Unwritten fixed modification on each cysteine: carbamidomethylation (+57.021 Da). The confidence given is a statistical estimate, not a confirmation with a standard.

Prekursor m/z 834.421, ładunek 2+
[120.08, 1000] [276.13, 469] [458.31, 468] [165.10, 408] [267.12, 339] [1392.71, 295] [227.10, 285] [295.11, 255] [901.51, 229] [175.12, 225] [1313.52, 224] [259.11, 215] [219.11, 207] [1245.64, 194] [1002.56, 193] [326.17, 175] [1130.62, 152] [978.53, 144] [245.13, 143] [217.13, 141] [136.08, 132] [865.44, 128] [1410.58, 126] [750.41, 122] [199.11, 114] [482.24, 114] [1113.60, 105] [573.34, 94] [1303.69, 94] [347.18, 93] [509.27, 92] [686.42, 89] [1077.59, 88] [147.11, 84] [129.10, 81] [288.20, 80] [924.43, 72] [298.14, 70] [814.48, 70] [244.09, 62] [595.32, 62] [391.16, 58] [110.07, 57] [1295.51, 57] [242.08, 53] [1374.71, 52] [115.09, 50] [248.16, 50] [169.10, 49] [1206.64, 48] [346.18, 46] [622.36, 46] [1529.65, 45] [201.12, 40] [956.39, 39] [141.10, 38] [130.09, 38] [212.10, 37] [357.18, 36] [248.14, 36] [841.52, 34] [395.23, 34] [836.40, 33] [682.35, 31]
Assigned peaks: 120.08 = immonium F, 175.12 = y1, 244.09 = int DQ, 248.14 = a2, 259.11 = b2-NH3, 276.13 = b2, 288.20 = y2, 357.18 = int QLD, 391.16 = int QFD, 458.31 = y4, 573.34 = y5, 686.42 = y6, 814.48 = y7, 901.51 = y8, 1002.56 = y9, 1113.60 = y10-NH3, 1130.62 = y10, 1245.64 = y11, 1374.71 = y12-H2O, 1392.71 = y12
Leading candidate: FQFDQTSQLDGILR
Estimated confidence: very high, 99%
Next best: nothing close
Theoretical neutral mass: 1666.8315 Da
Explained intensity: 47%
Cleavages seen: 11 of 13
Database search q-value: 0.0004
Order not shown by the fragments: F1-Q2, G11-I12

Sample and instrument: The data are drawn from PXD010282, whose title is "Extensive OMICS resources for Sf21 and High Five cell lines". The study's record names Spodoptera frugiperda and Trichoplusia ni. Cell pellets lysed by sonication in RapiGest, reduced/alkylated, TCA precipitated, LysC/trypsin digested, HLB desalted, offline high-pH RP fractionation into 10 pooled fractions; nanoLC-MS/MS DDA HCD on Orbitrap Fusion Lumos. Proteolysis: trypsin. These are deconvoluted peaks, so an ion of higher charge, the precursor included, can appear at its 1+ m/z.